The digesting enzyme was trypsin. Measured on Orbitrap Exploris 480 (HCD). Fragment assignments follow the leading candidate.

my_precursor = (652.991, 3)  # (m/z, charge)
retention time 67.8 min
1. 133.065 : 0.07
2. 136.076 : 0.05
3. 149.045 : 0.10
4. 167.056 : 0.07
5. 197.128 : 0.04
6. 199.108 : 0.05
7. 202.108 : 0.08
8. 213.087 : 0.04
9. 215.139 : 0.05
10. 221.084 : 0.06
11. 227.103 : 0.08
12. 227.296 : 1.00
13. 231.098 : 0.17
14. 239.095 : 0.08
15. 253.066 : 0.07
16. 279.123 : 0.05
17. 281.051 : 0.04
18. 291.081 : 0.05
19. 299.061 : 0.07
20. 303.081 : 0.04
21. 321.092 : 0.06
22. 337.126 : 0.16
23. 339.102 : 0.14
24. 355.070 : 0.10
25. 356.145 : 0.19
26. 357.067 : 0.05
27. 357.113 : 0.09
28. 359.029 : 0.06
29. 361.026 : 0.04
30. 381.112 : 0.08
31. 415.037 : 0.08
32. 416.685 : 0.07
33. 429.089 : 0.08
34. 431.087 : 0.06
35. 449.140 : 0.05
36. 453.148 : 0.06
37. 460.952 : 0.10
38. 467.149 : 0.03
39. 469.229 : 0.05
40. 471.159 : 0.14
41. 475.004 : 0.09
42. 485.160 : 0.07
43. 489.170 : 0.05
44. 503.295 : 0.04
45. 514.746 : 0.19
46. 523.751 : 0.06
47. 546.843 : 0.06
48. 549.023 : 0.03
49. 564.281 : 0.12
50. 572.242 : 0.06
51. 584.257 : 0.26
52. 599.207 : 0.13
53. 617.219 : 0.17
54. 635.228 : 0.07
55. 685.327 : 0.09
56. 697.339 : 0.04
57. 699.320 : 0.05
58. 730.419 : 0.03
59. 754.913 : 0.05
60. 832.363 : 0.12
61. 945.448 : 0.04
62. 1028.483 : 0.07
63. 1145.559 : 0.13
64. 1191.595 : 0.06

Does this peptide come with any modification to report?
Yes - oxidation on M7.

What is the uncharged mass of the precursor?
First m/z − 1.00728, then × 3: 1955.951 Da.

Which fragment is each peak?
{"y5-H2O": 584.257, "internal PEE": 356.145, "b9-H2O 2+": 514.746, "y2": 231.098, "b10": 1145.559, "b7": 832.363, "b10-H2O 2+": 564.281, "b6": 685.327, "b7 2+": 416.685, "b9-H2O": 1028.483, "b5": 572.242, "b9 2+": 523.751, "internal IPEE": 469.229, "y6": 699.320, "b8": 945.448, "y2-H2O": 213.087}

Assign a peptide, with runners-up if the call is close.
- RGNEDIM[Oxidation]ITVIPEEIDP (confidence 99%)

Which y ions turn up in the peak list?
y2 and y6.

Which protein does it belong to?
Serine protease HTRA1 (HTRA1, Q92743), residues 464 to 480.